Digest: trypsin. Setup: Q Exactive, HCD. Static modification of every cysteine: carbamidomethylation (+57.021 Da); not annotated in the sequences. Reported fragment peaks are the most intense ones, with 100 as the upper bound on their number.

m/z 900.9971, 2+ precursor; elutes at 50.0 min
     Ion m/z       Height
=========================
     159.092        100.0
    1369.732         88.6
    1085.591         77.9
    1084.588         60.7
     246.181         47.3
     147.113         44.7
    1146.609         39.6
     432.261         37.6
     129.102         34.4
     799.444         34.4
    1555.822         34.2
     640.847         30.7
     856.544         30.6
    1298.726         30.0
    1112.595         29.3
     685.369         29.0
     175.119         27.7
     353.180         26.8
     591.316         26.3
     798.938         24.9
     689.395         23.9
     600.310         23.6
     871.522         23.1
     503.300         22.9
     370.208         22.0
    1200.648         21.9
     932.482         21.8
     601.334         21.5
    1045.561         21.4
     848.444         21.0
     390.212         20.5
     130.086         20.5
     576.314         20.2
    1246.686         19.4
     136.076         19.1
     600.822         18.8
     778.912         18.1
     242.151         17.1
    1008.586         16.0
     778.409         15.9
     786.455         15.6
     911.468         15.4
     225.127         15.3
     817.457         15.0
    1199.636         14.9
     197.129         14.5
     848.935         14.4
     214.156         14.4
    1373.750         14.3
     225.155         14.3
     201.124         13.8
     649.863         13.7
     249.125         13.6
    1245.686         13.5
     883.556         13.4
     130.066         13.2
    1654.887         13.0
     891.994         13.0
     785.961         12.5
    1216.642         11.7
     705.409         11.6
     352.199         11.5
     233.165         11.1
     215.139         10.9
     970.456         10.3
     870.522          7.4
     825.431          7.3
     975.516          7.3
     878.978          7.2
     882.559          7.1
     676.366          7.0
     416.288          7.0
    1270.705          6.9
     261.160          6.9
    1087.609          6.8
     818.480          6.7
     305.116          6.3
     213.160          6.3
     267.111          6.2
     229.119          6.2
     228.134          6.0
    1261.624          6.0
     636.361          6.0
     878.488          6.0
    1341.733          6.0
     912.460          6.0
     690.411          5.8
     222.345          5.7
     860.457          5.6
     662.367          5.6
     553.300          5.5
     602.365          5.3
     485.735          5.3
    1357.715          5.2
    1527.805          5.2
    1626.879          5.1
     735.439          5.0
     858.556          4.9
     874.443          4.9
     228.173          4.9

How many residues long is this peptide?
Length: 16 residues.

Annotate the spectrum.
y1+ at 147.113, y2+ at 246.181, y3+ at 432.261, y4+ at 503.300, y5+ at 602.365, y6+ at 689.395, y11+ at 1200.648, y13++ at 735.439, y14++ at 785.961, b5+ at 601.334, b10+ at 1112.595, b11+ at 1199.636, b11++ at 600.310, b12++ at 649.863, b13+ at 1369.732, b13++ at 685.369, b14+ at 1555.822, b14++ at 778.409, b15+ at 1654.887, y1-H2O+ at 129.102, y1-NH3+ at 130.086, y10-H2O+ at 1085.591, b11-H2O++ at 591.316, b12-H2O++ at 640.847, b13-H2O++ at 676.366, a13+ at 1341.733, a15+ at 1626.879, parent-H2O++ at 891.994, TL-H2O internal at 197.129, LS internal at 201.124, TL internal at 215.139, imm W at 159.092, b14++ M+1 at 778.912

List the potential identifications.
TETLRPLSVDSVAWVK [confident, 99%]

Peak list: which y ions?
y1, y2, y3, y4, y5, y6, y11, y13 and y14.

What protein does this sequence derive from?
carnitine O-palmitoyltransferase (PSYICH_LOCUS13788, A0A9P0D6D5), residues 599 to 614.